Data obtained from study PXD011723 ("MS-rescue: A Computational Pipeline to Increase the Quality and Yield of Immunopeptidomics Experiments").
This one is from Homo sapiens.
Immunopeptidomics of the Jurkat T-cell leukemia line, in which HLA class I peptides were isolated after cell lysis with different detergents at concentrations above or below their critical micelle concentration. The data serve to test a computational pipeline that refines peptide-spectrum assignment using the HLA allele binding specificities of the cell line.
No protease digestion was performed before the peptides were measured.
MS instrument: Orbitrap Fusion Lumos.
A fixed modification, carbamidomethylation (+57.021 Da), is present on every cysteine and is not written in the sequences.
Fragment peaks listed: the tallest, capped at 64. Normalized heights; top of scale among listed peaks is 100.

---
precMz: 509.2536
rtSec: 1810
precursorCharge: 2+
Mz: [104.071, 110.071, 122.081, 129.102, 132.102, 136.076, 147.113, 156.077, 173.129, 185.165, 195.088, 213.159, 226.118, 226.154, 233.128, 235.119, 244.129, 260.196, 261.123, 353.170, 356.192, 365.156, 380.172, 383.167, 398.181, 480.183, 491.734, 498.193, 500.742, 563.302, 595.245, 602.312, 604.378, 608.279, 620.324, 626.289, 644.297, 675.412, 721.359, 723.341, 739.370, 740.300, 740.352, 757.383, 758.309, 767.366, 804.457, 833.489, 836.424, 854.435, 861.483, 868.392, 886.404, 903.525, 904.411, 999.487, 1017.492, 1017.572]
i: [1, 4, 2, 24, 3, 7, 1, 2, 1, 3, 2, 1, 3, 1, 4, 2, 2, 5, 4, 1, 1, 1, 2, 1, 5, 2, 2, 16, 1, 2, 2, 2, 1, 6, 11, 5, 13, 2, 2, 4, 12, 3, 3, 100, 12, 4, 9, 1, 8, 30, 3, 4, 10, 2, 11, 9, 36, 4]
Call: YPHGSTDKL, probability 99%
PTMs: none | Chemical formula: C45H68N12O15 | Calculated mass: 1016.4927 Da | Precursor error: -0.1 ppm | Explained intensity: 66% | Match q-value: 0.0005 | Organism: Homo sapiens
Marked peaks: 110.071 [immonium H] | 132.102 [y1] | 136.076 [immonium Y] | 195.088 [internal HG] | 233.128 [a2] | 235.119 [internal PH] | 244.129 [internal DK] | 260.196 [y2] | 261.123 [b2] | 380.172 [b3-18] | 383.167 [internal HGST] | 398.181 [b3] | 500.742 [parent-17^2] | 563.302 [y5] | 595.245 [internal PHGSTD] | 602.312 [y6-18] | 620.324 [y6] | 739.370 [y7-18] | 740.300 [b7-18] | 740.352 [y7-17] | 757.383 [y7] | 758.309 [b7] | 836.424 [y8-18] | 854.435 [y8] | 868.392 [b8-18] | 886.404 [b8] | 1017.492 [parent]